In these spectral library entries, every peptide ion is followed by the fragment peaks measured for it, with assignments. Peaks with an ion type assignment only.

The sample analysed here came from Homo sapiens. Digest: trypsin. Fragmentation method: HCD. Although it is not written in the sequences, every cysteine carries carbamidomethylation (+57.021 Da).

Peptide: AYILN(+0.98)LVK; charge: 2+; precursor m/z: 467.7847
129.103   6 y1-H2O | 130.087   5 y1-NH3 | 136.076   82 imm(Y) | 147.113   10 y1 | 185.165   1 int LV-CO | 199.181   5 int IL-CO | 201.124   2 int LN(+0.98)-CO | 207.113   100 a2
213.160   2 int LV | 227.175   4 int IL | 228.173   1 y2-H2O | 229.119   7 int LN(+0.98) | 235.108   32 b2 | 246.182   12 y2 | 249.160   9 int YI-CO | 277.155   2 int YI
328.188   5 int N(+0.98)LV | 342.203   38 int ILN(+0.98) | 348.191   3 b3 | 359.266   11 y3 | 441.271   12 int LN(+0.98)LV | 455.286   10 int ILN(+0.98)L | 474.293   18 y4 | 587.377   48 y5
700.461   82 y6 | 863.526   6 y7
Confidence: secure

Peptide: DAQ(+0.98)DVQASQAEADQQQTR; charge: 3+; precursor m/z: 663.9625
159.076   50 a2 | 175.119   21 y1 | 187.071   57 b2 | 316.116   16 b3 | 431.141   22 b4 | 530.214   23 b5 | 532.285   47 y4 | 660.344   23 y5
775.380   56 y6 | 846.409   100 y7 | 975.454   64 y8 | 1046.483   24 y9
Confidence: secure